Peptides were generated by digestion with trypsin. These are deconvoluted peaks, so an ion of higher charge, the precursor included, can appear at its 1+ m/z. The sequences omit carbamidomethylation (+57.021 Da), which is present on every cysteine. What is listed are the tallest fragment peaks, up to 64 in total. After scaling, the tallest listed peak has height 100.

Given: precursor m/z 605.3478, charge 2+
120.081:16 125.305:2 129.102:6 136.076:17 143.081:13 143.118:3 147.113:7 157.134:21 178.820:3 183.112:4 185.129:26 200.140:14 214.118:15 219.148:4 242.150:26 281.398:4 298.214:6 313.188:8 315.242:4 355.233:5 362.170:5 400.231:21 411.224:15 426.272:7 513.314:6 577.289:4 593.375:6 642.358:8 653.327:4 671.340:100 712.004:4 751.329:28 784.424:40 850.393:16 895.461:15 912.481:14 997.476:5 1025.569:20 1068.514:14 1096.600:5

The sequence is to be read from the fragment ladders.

The precursor, m/z 605.3478 with charge state 2+, has neutral mass 1208.681 Da.

y ions, from the C-terminus, starting at water plus a proton (19.018):
y1 147.113: +128.095 = K
y3 411.224: +264.111 = possibly T + Y
y5 671.340: +260.116 = possibly L/I + M(+15.99), or P + Y
y6 784.424: +113.084 = L/I
y7 912.481: +128.057 = Q
y8 1025.569: +113.088 = L/I
y9 1096.600: +71.031 = A
Gap from the last y ion to MH+: 113.09 = L/I

The b series goes from the N-terminus, and its starting value is a proton (1.007):
b2 185.129: +184.122 = possibly A + L/I
b3 298.214: +113.085 = L/I
b4 426.272: +128.058 = Q

So far the sequence reads LALQL(260.116 Da)(264.111 Da)K, with masses in place of the unread parts. Mass does not tell L from I, so L stands for either.

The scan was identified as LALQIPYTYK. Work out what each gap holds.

The gap of 260.116 is PY, calculated 260.116.
The gap of 264.111 is TY, calculated 264.111.
The whole peptide comes to 1208.681 Da, against 1208.681 measured.

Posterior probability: 0.99
Matched peaks: 147.113 [y1] | 411.224 [y3] | 671.340 [y5] | 784.424 [y6] | 912.481 [y7] | 1025.569 [y8] | 1096.600 [y9] | 185.129 [b2] | 298.214 [b3] | 426.272 [b4] | 129.102 [y1-H2O] | 653.327 [y5-H2O] | 895.461 [y7-NH3] | 157.134 [a2] | 242.150 [LQ internal] | 313.188 [ALQ internal] | 355.233 [LQI internal] | 362.170 [PYT internal] | 136.076 [imm. Y]